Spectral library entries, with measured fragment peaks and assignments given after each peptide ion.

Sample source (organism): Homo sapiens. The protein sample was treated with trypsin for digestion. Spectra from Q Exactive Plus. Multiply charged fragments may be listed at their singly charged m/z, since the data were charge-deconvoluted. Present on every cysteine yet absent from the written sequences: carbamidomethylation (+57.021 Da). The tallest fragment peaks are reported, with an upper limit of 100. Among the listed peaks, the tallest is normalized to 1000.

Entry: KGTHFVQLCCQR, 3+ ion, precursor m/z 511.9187
  101.071/63 Q immonium
  102.055/76
  110.071/407 H immonium
  120.081/235 F immonium
  129.102/195
  130.087/18
  133.043/31 C(cam) immonium
  141.102/14
  147.113/92
  155.118/19
  156.077/13
  157.133/69
  158.697/22
  158.708/24
  175.119/121 y1
  183.113/79
  185.129/14
  196.091/12
  200.139/805
  201.123/21
  213.087/14
  223.155/47
  228.133/118
  229.100/91
  240.099/19
  241.080/21
  261.090/76
  272.172/23
  277.639/51 b5-NH3^2
  286.152/155 b5^2
  296.135/38 int(GTH)
  303.178/14 y2
  303.612/20 y4-NH3^2
  312.122/67 y4^2
  313.176/36
  321.690/109
  327.173/27 b6-NH3^2
  353.125/23
  355.199/12
  370.125/33
  373.209/192
  385.722/15
  391.204/110 b7-NH3^2
  407.205/79 b4-NH3
  408.187/45
  409.587/25
  423.689/70
  424.233/135 b4
  437.247/36
  456.252/26 b8^2
  459.221/36
  462.761/29
  463.209/223 y3
  483.237/204
  488.884/24
  494.222/78
  500.565/25
  506.246/124 prec-NH3^3
  534.977/21
  536.269/31 b9^2
  554.270/15 b5-NH3
  564.281/38
  566.295/63
  571.298/111 b5
  623.236/375 y4
  625.229/22
  634.768/13
  634.873/14
  637.336/109
  650.741/16
  665.369/22
  670.356/55
  670.365/95 b6
  703.315/27 y11^2
  703.832/24
  736.326/370 y5
  766.365/86
  776.348/19
  781.399/26 b7-NH3
  794.367/1000
  798.421/280 b7
  837.404/25
  847.347/125 y6-NH3
  864.222/16
  864.375/294 y6
  911.525/14 b8
  917.434/43
  963.438/30 y7
  978.227/105
  1005.462/526
  1021.514/672
  1388.621/38 y11-NH3
  1447.173/13
Confidence: 99%

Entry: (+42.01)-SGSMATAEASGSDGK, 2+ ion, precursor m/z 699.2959
  104.053/188 M immonium
  108.622/12
  110.071/16
  127.495/13
  129.102/70 y1-H2O
  130.050/33 b1
  130.086/21 y1-NH3
  158.672/28
  158.684/35
  168.139/14
  169.060/91 b2-H2O
  173.092/44 int(AT)
  175.119/38
  201.086/75 int(AE)
  204.134/125 y2
  205.118/69
  210.086/14
  228.098/39
  229.100/62
  230.502/14
  238.081/15
  246.108/210 a3
  256.093/553 b3-H2O
  262.150/73
  274.103/630 b3
  286.120/16 int(MAT-H2O)
  300.025/17
  304.130/17 int(MAT)
  311.134/81
  319.161/73 y3
  329.143/28
  359.140/39
  369.121/19
  377.149/31 a4
  387.133/494 b4-H2O
  405.143/542 b4
  406.194/64 y4
  409.644/19
  458.168/23 b5-H2O
  463.216/197 y5
  476.180/338 b5
  488.220/40 y11-H2O^2
  535.011/24
  541.204/27
  550.244/338 y6
  553.738/20 y12-H2O^2
  556.230/78
  559.220/167 b6-H2O
  577.226/120 b6
  597.252/42 y13-H2O^2
  613.250/19
  621.283/413 y7
  625.773/20 y14-H2O^2
  630.253/267 b7-H2O
  634.713/67
  639.384/28
  648.265/23 b7
  672.279/36
  681.292/34
  690.290/56 prec-H2O^2
  720.035/16
  732.312/34 y8-H2O
  750.326/487 y8
  803.345/21 y9-H2O
  821.360/711 y9
  836.363/20
  862.409/27
  873.403/18
  904.402/56 y10-H2O
  922.409/1000 y10
  924.397/20
  975.433/227 y11-H2O
  977.405/31
  993.445/932 y11
  1106.464/47
  1124.479/94 y12
  1168.479/151
  1251.511/239 y14-NH3
  1323.550/192
  1412.623/18
Confidence: 99%

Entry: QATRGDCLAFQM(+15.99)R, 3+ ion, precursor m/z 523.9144
  101.071/66 a1
  102.055/56
  104.053/21 M immonium
  110.071/37
  120.081/274 F immonium
  129.000/60
  129.102/412
  130.086/56
  132.081/116
  133.043/63 C(cam) immonium
  136.075/162
  143.390/22
  147.113/202
  157.134/51
  158.664/64
  159.091/779
  169.097/21
  170.060/790
  175.119/143 y1
  185.128/53
  185.165/32
  191.117/33
  201.123/50
  203.350/19
  204.113/164
  204.133/49
  207.112/281
  219.113/18
  229.100/423
  229.120/17
  235.108/288
  246.127/35
  272.170/28
  297.636/24
  298.118/295
  299.145/26 y4^2
  301.056/191
  306.146/85 b6-H2O^2
  315.145/291
  318.128/107
  318.176/107
  319.131/111
  321.672/59
  329.165/286
  371.708/218
  386.212/48 y3-CH4SO
  405.160/50
  409.570/26
  409.625/39
  411.146/34
  418.677/27
  421.214/52
  431.261/40
  437.717/28
  450.215/191 y3
  454.194/26
  508.982/34
  511.989/120
  518.573/147
  533.280/212 y4-CH4SO
  534.992/61
  539.248/126
  546.285/50
  562.256/128
  597.281/437 y4
  602.331/281
  604.322/282 y5-CH4SO
  612.269/159 b6-NH3
  617.320/57
  629.304/34 b6
  634.683/46
  642.338/766
  648.980/60
  653.816/63 y11-CH4SO^2
  668.315/510 y5
  681.295/132
  685.811/51 y11^2
  689.336/50 y12-CH4SO^2
  714.337/42
  716.829/35
  721.332/108 y12^2
  731.367/1000
  741.352/25
  742.409/306
  763.348/27
  771.315/246 b7-H2O
  772.304/343 b7-NH3
  789.321/81 b7
  813.442/218
  817.363/26
  842.398/665
  857.391/31
  859.415/145
  885.382/102 b8-NH3
  930.383/56
  1011.448/730
  1028.493/223
  1329.591/225
  1384.045/23
Confidence: 99%

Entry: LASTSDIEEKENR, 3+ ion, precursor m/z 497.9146
  100.634/20
  101.006/23
  101.594/18
  102.055/35 E immonium
  110.072/35
  116.720/18
  123.989/26
  129.102/261
  130.133/19
  136.075/117
  145.801/20
  147.113/161
  157.134/274 a2
  158.640/95
  170.064/23
  175.119/107 y1
  183.113/21
  185.128/134 b2
  187.144/272
  189.088/26
  210.025/518
  215.139/61
  216.136/39
  220.064/43
  229.101/171
  235.111/36
  237.090/26
  246.156/53
  300.160/38
  350.175/223
  382.191/28
  409.481/65
  429.757/21
  444.919/44
  459.241/39 y7^2
  462.714/29
  480.232/49
  486.220/29
  488.245/186
  488.762/132
  519.254/97
  534.873/26
  610.782/48
  611.299/58
  617.325/245
  631.812/31
  634.591/54
  645.308/24 y11-H2O^2
  647.303/24
  651.307/160
  663.344/46
  675.340/27 y5
  804.384/48 y6
  807.847/27
  917.465/26 y7
  918.460/26
  1065.502/139
  1119.528/133 y9
  1280.640/911
  1307.605/1000 y11
  1360.621/75 y12-H2O
  1378.639/267 y12
Confidence: 99%